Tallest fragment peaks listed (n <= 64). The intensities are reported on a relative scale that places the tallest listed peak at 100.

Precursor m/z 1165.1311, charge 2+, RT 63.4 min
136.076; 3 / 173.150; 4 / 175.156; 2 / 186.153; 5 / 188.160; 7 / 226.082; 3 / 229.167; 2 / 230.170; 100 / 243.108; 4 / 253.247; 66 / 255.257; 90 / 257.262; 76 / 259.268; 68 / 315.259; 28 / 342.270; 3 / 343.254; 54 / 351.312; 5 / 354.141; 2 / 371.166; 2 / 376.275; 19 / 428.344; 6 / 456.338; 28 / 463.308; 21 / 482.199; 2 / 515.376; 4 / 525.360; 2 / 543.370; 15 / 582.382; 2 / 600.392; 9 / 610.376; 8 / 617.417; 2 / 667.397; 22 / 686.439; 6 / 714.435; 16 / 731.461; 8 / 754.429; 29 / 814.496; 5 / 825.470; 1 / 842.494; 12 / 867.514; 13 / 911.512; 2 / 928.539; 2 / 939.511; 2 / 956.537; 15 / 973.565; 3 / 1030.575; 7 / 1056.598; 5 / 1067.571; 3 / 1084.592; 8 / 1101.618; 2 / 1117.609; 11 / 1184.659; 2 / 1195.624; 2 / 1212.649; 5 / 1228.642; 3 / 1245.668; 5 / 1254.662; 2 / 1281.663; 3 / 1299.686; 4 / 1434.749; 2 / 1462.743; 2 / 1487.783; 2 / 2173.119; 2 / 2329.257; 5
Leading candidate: (+229.16)-LLSGNQNQQSYLSGFSK(+229.16) 99%
Modified residues: a TMT 6/10/11-plex tag on the N-terminus and a TMT 6/10/11-plex tag on K17
Molecular formula: C97[13C]8H167N25[15N]2O32
Calculated monoisotopic mass: 2328.2480 Da
Precursor error: -0.1 ppm
Share of listed intensity explained: 58%
Cleavages seen: 16 of 16
Precursor neutral mass: 2328.248 Da
Peptide ends: one end was not made by the enzyme
Residues whose order the peaks leave open: none
Ion assignments: imm. Y (136.076), cleaved tag (230.170), internal-NQ (243.108), a1 (315.259), b1 (343.254), internal-QNQ (371.166), y1 (376.275), a2 (428.344), b2 (456.338), y2 (463.308), a3 (515.376), b3-H2O (525.360), b3 (543.370), b4-H2O (582.382), b4 (600.392), y3 (610.376), y4 (667.397), a5 (686.439), b5 (714.435), y5 (754.429), a6 (814.496), b6-NH3 (825.470), b6 (842.494), y6 (867.514), a7 (928.539), b7-NH3 (939.511), b7 (956.537), y7 (1030.575), a8 (1056.598), b8-NH3 (1067.571), b8 (1084.592), y8 (1117.609), a9 (1184.659), b9-NH3 (1195.624), b9 (1212.649), y9-NH3 (1228.642), y9 (1245.668), b10 (1299.686), a11 (1434.749), b11 (1462.743), parent (2329.257)

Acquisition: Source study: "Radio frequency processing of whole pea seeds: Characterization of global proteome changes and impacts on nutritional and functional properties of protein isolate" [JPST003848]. The material is from Lathyrus oleraceus subsp. oleraceus. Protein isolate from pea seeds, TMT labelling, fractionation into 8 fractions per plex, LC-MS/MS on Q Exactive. Experimental condition: material: seed protein isolate. The digesting enzyme was trypsin. The instrument used was Q Exactive.